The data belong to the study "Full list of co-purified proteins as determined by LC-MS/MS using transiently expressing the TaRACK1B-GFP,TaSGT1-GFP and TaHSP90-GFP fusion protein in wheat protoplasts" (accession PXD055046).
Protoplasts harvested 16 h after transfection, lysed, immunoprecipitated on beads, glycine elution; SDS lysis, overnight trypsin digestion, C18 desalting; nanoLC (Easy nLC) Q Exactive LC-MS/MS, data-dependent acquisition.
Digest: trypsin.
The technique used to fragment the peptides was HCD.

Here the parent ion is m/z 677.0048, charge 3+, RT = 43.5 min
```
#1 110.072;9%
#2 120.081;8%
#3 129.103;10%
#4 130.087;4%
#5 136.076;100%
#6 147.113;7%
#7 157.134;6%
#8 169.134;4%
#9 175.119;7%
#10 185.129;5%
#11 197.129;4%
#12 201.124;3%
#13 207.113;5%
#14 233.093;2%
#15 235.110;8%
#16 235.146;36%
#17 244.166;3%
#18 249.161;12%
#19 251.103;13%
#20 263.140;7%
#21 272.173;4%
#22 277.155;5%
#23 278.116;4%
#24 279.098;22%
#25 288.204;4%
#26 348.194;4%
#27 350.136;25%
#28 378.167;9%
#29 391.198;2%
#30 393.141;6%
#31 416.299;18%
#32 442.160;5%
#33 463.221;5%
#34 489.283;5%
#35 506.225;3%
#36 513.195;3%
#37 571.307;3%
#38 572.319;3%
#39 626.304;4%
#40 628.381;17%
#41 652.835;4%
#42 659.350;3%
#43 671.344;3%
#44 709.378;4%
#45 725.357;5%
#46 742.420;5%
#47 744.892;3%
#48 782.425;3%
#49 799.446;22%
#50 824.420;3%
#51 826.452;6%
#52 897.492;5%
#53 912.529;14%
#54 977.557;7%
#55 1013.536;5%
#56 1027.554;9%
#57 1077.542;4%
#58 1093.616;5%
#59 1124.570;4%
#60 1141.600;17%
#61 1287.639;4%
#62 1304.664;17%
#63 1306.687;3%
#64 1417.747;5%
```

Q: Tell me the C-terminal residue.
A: Lysine (K).

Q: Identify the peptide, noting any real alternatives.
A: VYDYALYNDLGNPDLRK
How sure: near certain

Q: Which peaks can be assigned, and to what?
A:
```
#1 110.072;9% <?>
#2 120.081;8% <?>
#3 129.103;10% <y1-H2O>
#4 130.087;4% <y1-NH3>
#5 136.076;100% <immonium Y>
#6 147.113;7% <y1>
#7 157.134;6% <AL-CO internal>
#8 169.134;4% <?>
#9 175.119;7% <?>
#10 185.129;5% <AL internal>
#11 197.129;4% <?>
#12 201.124;3% <?>
#13 207.113;5% <YA-CO internal>
#14 233.093;2% <?>
#15 235.110;8% <YA internal>
#16 235.146;36% <a2>
#17 244.166;3% <?>
#18 249.161;12% <LY-CO internal>
#19 251.103;13% <YD-CO internal>
#20 263.140;7% <b2>
#21 272.173;4% <?>
#22 277.155;5% <LY internal>
#23 278.116;4% <YN internal>
#24 279.098;22% <YD internal>
#25 288.204;4% <?>
#26 348.194;4% <YAL internal>
#27 350.136;25% <DYA internal>
#28 378.167;9% <b3>
#29 391.198;2% <LYN internal>
#30 393.141;6% <YND internal>
#31 416.299;18% <y3>
#32 442.160;5% <YDY internal>
#33 463.221;5% <DYAL internal>
#34 489.283;5% <?>
#35 506.225;3% <LYND internal>
#36 513.195;3% <?>
#37 571.307;3% <y10++>
#38 572.319;3% <?>
#39 626.304;4% <?>
#40 628.381;17% <y5>
#41 652.835;4% <y11++>
#42 659.350;3% <?>
#43 671.344;3% <?>
#44 709.378;4% <y12++>
#45 725.357;5% <b6>
#46 742.420;5% <y6>
#47 744.892;3% <y13++>
#48 782.425;3% <y7-NH3>
#49 799.446;22% <y7>
#50 824.420;3% <?>
#51 826.452;6% <?>
#52 897.492;5% <?>
#53 912.529;14% <y8>
#54 977.557;7% <?>
#55 1013.536;5% <?>
#56 1027.554;9% <y9>
#57 1077.542;4% <?>
#58 1093.616;5% <?>
#59 1124.570;4% <y10-NH3>
#60 1141.600;17% <y10>
#61 1287.639;4% <y11-NH3>
#62 1304.664;17% <y11>
#63 1306.687;3% <?>
#64 1417.747;5% <y12>
```